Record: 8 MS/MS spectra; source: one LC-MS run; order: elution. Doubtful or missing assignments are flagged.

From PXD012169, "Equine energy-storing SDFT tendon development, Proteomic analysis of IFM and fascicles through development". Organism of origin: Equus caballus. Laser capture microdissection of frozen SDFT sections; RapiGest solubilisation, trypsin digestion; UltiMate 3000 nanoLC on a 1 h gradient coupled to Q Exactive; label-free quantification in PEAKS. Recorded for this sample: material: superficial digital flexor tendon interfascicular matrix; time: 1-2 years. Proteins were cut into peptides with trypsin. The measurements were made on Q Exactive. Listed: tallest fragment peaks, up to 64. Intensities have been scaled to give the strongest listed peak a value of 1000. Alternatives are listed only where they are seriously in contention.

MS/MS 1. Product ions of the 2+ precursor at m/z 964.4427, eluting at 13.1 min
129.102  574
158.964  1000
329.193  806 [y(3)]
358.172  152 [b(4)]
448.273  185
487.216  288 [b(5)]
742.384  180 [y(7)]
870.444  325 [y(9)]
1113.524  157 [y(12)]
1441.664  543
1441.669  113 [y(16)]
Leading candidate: GDKGEP[Oxidation]GSAGADGAP[Oxidation]GKDGPR [very low]
Observed mass: 1926.871 Da

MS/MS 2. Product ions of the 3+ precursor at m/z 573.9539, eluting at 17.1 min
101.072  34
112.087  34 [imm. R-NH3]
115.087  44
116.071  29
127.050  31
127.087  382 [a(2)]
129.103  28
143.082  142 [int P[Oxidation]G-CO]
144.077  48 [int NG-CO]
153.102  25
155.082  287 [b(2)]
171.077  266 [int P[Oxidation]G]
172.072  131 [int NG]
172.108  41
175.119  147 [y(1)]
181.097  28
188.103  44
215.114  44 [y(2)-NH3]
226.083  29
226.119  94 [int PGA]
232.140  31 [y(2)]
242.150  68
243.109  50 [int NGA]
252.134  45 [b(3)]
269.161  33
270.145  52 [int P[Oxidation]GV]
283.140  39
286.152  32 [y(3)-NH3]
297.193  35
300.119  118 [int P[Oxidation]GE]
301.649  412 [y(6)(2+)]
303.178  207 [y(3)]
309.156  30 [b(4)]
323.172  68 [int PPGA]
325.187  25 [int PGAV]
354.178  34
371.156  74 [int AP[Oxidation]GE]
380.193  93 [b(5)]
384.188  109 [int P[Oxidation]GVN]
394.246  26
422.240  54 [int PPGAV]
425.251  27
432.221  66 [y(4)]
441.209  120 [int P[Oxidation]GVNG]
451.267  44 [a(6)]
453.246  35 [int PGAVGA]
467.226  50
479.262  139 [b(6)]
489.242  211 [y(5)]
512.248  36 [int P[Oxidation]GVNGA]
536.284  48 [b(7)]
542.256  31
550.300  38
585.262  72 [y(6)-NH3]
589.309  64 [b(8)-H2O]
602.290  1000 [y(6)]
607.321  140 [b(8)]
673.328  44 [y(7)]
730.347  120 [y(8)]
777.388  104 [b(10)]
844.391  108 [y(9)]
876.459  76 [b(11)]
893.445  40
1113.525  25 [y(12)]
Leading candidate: GPPGAVGAP[Oxidation]GVNGAP[Oxidation]GEAGR [moderate]
Observed mass: 1718.840 Da

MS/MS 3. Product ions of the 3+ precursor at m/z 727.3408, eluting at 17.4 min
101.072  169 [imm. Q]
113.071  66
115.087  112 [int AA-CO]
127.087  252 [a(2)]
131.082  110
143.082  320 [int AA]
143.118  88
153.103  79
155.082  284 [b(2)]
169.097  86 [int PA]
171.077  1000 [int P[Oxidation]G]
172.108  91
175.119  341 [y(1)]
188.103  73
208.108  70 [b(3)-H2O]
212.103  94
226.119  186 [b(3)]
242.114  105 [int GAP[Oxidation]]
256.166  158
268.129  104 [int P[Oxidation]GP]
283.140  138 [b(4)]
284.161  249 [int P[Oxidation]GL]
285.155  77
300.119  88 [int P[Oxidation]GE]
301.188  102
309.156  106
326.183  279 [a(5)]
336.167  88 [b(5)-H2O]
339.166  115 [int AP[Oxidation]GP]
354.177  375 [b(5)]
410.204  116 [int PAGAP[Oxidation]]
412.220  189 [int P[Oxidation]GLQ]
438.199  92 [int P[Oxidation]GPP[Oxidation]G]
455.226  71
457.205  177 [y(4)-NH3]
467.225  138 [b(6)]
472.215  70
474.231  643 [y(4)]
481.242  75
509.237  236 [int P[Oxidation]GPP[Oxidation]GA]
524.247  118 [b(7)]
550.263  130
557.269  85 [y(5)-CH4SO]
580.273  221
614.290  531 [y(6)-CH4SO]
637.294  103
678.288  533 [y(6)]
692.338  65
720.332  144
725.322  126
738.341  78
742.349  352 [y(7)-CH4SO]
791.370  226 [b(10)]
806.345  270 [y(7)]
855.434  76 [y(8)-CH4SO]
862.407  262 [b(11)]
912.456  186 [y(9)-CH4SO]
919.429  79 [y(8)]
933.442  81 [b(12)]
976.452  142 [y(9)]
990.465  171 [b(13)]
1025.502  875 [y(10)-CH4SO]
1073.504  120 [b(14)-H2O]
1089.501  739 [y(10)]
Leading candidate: GPAGAP[Oxidation]GPP[Oxidation]GAAGTP[Oxidation]GLQGM[Oxidation]P[Oxidation]GER [low]; GPAGAP[Oxidation]GP[Oxidation]PGAAGTP[Oxidation]GLQGM[Oxidation]P[Oxidation]GER [very low]
Too few site-determining ions to place the modification firmly.
Observed mass: 2179.001 Da

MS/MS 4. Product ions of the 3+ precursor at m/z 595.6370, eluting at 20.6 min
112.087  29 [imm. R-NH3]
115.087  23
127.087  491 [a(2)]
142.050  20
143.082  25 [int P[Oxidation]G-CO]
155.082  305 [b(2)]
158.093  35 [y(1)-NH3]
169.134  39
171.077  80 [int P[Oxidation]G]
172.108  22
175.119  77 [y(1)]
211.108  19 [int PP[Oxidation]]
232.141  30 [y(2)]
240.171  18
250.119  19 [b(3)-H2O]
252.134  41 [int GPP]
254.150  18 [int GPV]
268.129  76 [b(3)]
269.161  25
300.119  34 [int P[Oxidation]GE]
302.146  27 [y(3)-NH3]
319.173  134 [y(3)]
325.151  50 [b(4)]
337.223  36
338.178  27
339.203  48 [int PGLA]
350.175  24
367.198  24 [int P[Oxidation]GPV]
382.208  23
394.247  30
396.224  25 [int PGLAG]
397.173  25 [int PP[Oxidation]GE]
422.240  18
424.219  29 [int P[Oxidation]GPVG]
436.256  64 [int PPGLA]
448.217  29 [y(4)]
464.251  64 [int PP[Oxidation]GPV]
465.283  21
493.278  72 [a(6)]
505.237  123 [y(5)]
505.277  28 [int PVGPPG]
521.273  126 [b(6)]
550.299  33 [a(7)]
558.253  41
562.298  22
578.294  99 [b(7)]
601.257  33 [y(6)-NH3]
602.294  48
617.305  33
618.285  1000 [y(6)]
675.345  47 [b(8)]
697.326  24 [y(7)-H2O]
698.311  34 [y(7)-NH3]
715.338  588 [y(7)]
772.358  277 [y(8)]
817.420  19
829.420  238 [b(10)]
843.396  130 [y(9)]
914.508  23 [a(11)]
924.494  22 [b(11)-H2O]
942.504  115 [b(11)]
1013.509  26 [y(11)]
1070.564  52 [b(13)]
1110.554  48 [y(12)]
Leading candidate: GPP[Oxidation]GPVGPPGLAGPP[Oxidation]GESGR [moderate]
Observed mass: 1783.889 Da

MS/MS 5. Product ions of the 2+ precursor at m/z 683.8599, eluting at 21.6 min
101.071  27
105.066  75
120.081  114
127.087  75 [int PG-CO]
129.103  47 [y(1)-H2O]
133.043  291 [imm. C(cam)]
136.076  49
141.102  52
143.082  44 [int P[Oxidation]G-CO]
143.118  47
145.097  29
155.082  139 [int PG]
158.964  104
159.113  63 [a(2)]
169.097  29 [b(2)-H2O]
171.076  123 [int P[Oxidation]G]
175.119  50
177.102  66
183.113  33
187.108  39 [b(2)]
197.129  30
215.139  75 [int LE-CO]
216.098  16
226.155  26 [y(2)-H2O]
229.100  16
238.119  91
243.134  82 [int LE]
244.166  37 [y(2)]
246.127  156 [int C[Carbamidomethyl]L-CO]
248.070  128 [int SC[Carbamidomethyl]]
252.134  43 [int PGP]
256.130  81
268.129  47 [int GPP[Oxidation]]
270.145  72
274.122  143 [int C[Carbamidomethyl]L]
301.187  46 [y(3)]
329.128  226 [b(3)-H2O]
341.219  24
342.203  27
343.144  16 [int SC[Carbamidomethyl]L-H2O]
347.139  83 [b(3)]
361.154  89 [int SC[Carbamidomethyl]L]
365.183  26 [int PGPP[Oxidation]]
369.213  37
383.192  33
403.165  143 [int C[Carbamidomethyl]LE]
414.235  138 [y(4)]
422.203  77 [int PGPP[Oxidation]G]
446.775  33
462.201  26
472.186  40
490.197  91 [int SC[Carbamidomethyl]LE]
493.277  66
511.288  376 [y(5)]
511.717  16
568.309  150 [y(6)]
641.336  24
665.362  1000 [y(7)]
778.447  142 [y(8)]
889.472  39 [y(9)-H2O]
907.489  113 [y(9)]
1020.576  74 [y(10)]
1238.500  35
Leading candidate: VSC[Carbamidomethyl]LEIPGPP[Oxidation]GPK [moderate]
Observed mass: 1365.705 Da

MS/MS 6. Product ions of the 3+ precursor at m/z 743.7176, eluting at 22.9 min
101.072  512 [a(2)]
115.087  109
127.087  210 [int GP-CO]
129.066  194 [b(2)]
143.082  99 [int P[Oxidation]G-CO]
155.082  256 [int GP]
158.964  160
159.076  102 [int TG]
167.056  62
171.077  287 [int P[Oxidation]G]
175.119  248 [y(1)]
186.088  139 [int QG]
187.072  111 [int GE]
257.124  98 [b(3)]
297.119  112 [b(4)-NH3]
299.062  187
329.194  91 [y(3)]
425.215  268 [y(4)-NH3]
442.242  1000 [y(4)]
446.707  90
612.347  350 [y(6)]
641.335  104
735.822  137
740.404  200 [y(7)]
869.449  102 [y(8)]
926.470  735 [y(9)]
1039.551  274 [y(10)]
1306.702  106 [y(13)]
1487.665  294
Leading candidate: GAQGPP[Oxidation]GSTGPPGLIGEQGIP[Oxidation]GPR [very low]; GAQGPPGSTGPP[Oxidation]GLIGEQGIP[Oxidation]GPR [very low]
Too few site-determining ions to place the modification firmly.
Observed mass: 2228.131 Da

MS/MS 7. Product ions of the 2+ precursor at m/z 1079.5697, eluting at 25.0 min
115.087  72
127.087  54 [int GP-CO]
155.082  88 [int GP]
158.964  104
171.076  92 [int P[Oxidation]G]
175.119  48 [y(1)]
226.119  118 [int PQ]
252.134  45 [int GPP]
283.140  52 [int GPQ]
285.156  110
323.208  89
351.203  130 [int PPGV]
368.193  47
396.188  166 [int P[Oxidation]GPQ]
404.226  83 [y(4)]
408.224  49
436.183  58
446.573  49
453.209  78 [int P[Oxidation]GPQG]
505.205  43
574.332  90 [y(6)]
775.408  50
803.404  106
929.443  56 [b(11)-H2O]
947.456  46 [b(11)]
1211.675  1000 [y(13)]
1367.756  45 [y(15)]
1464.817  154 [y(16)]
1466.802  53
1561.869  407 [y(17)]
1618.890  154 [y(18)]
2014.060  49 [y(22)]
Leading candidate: GSP[Oxidation]GPQGPPGVP[Oxidation]GPSGLIGITGAR [very low]
Observed mass: 2157.125 Da

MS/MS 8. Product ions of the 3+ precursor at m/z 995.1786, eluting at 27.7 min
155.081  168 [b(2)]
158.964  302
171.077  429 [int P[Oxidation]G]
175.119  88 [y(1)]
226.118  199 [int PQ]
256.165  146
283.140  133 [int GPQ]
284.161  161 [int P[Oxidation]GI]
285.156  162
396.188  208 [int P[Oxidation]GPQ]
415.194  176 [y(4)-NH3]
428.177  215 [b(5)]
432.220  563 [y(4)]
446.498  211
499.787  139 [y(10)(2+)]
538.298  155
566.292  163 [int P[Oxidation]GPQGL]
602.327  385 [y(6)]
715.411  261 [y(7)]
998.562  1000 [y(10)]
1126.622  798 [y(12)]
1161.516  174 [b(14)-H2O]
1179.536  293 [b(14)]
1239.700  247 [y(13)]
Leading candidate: GPSGEP[Oxidation]GTAGPPGTP[Oxidation]GPQGLLGAP[Oxidation]GILGLP[Oxidation]GSR [very low]; GPSGEPGTAGPP[Oxidation]GTP[Oxidation]GPQGLLGAP[Oxidation]GILGLP[Oxidation]GSR [very low]
Too few site-determining ions to place the modification firmly.
Observed mass: 2982.514 Da